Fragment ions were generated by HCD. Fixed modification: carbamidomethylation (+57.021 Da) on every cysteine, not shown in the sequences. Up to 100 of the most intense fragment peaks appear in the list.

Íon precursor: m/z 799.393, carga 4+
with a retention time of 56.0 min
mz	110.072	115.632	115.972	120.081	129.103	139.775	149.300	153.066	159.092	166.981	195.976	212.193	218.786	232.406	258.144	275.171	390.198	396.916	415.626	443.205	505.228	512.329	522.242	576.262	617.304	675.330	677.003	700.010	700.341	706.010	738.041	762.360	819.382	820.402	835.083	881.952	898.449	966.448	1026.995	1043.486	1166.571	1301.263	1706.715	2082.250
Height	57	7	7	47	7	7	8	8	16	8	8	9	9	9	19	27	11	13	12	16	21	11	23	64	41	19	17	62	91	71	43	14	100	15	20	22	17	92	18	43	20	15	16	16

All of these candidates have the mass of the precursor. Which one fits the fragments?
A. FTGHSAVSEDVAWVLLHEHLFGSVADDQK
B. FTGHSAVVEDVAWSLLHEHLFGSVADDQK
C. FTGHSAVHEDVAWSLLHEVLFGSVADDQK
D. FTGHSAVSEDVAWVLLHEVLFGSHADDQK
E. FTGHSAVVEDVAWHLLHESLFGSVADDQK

Which one? E, FTGHSAVVEDVAWHLLHESLFGSVADDQK. Matched b and y ions per candidate: 12 for A, 16 for B, 11 for C, 7 for D and 18 for E.

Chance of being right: 99%
Labelled peaks: imm H at 110.07, imm F at 120.08, y(1)-18 at 129.10, imm W at 159.09, y(2)-17 at 258.14, y(2) at 275.17, y(3) at 390.20, b(4) at 443.21, y(4) at 505.23, b(10)^2 at 522.24, y(5) at 576.26, y(6) at 675.33, b(18)^3 at 677.00, b(7) at 700.34, b(19)^3 at 706.01, y(7) at 762.36, y(8) at 819.38, b(16)^2 at 881.95, y(16)^2 at 898.45, y(9) at 966.45, y(18)^2 at 1027.00, b(10) at 1043.49, y(11) at 1166.57